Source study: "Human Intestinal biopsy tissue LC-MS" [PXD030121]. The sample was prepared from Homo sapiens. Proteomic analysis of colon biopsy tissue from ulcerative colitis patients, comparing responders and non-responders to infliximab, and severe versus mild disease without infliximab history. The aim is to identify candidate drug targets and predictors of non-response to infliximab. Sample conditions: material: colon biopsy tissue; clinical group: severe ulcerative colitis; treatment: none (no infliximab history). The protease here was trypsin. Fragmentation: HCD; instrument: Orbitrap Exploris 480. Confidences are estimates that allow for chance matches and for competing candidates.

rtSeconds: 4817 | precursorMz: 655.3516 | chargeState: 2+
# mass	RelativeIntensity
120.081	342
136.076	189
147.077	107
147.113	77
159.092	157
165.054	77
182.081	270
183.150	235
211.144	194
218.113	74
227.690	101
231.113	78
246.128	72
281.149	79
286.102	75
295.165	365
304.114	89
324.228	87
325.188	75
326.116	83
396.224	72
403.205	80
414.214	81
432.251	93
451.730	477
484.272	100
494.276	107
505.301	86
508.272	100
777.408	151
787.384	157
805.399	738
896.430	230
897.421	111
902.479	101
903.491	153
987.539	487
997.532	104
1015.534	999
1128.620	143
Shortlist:
1. EQRPFFPILY - firm, 99%
Modified residues: none
Chemical formula: C65H92N14O15
Mass error: +1.5 ppm
Cleavages seen: 4 of 9
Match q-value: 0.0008
Protein match: Protein transport protein Sec24A (SEC24A, O95486)
Residues: 1044-1053
Species: Homo sapiens
Termini: one end was not made by the enzyme
Stretches of unproven order: E1-F6
Marked peaks: imm F 120.081 | imm Y 136.076 | y1 182.081 | int(PI-CO) 183.150 | int(PI) 211.144 | y2 295.165 | int(PIL) 324.228 | b6++ 403.205 | b7++ 451.730 | y4 505.301 | b8++ 508.272 | a6 777.408 | b6-H2O 787.384 | b6 805.399 | a8 987.539 | b8-H2O 997.532 | b8 1015.534 | b9 1128.620